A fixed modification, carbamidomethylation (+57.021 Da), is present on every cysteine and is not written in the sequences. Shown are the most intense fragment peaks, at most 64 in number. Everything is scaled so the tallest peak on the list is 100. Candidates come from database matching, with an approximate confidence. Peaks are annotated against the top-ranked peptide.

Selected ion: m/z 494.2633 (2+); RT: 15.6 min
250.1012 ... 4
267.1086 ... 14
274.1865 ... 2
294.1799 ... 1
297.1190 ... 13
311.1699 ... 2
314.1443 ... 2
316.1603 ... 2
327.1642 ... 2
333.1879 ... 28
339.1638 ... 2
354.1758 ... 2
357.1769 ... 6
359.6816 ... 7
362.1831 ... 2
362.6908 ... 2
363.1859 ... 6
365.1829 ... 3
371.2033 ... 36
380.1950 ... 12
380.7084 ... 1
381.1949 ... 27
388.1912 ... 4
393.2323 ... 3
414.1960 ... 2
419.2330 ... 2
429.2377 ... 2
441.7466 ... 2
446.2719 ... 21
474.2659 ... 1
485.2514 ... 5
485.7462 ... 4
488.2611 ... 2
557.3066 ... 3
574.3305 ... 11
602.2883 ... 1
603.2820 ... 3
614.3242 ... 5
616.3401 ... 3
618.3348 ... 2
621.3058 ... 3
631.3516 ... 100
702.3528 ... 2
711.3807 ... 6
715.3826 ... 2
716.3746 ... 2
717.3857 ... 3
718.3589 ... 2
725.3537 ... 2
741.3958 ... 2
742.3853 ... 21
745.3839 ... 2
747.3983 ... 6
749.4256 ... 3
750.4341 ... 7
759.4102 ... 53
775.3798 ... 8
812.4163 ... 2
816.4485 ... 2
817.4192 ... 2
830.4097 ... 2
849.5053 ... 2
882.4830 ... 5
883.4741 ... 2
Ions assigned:
333.19 y3
446.27 y4
574.33 y5
631.35 y6
759.41 y7
357.18 b3
414.20 b4
316.16 y3-NH3
557.31 y5-NH3
614.32 y6-NH3
741.40 y7-H2O
371.20 y7-H2O²⁺
339.16 b3-H2O
485.75 precursor-NH3²⁺
314.14 QGQ internal
ID: DLQGQLSAR
Reliability: 98%
Mods: none | Formula: C40H70N14O15 | Theoretical neutral mass: 986.5145 Da | Precursor error: -2.5 ppm | Bond coverage: 5 of 8 | Order taken from the database: D1-L2, S7-R9

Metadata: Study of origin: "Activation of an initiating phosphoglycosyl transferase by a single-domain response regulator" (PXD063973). The origin of the sample is Myxococcus xanthus DK 1622. Experimental condition: strain: DK1622 background; material: cells. Proteolysis was carried out with trypsin. Recorded with HCD fragmentation (instrument: Orbitrap Exploris 480).